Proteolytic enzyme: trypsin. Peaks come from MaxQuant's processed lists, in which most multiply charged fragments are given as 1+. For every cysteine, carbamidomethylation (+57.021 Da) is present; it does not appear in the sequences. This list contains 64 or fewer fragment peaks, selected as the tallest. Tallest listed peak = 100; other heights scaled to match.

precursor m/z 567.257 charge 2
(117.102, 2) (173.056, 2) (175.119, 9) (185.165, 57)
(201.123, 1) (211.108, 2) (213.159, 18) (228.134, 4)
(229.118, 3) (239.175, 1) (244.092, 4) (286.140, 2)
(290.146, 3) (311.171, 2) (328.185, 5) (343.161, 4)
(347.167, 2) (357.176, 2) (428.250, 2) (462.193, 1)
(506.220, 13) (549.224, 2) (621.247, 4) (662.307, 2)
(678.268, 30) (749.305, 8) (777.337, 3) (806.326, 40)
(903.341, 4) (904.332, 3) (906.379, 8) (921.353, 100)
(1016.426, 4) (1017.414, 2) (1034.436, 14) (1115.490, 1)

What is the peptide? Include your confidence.
VLDGAGDSEDR, probability 0.99

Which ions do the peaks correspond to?
921.353 (y9+), 185.165 (a2+), 806.326 (y8+), 678.268 (y6+), 213.159 (b2+), 1034.436 (y10+), 506.220 (y4+), 175.119 (y1+), 749.305 (y7+), 328.185 (b3+), 621.247 (y5+), 903.341 (y9-H2O+), 244.092 (internal-DGA), 1016.426 (y10-H2O+), 290.146 (y2+), 229.118 (internal-LD), 904.332 (y9-NH3+), 173.056 (internal-DG), 286.140 (internal-LDG), 357.176 (internal-LDGA), 1017.414 (y10-NH3+), 201.123 (internal-LD-CO)